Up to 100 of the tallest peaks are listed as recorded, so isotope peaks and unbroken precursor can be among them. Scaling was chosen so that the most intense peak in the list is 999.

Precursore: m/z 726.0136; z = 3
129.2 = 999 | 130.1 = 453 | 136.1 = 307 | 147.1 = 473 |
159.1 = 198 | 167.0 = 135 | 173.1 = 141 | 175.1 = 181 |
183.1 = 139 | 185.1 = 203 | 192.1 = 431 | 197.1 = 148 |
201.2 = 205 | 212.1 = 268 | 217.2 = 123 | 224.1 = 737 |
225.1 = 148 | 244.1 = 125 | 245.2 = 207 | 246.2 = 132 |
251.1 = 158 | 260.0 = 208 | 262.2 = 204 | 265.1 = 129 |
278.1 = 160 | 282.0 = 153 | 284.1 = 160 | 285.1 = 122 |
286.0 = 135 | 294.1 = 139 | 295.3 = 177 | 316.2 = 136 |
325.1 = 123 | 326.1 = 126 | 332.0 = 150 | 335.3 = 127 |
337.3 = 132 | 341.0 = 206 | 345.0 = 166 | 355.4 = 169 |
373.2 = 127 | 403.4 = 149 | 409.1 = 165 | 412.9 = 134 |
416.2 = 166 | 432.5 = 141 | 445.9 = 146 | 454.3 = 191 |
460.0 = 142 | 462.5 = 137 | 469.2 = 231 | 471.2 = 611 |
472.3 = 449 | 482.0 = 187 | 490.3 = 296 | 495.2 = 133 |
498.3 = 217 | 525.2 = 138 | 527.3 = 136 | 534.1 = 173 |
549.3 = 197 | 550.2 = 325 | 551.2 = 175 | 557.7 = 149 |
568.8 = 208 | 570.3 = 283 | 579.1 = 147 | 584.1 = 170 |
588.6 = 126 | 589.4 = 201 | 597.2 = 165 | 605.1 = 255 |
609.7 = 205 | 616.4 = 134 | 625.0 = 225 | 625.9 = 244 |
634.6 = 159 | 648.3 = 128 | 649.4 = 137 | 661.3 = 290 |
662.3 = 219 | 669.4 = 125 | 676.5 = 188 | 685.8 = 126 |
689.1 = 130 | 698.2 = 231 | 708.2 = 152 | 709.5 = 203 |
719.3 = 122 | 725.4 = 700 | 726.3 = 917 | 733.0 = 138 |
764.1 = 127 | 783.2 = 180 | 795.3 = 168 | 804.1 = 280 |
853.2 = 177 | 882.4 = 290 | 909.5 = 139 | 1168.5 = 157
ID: no reliable match
Observed mass: 2175.019 Da

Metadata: The sample is from Mus musculus. The data come from Orbitrap Fusion Lumos. Expect fragment mass errors of up to 0.5 m/z.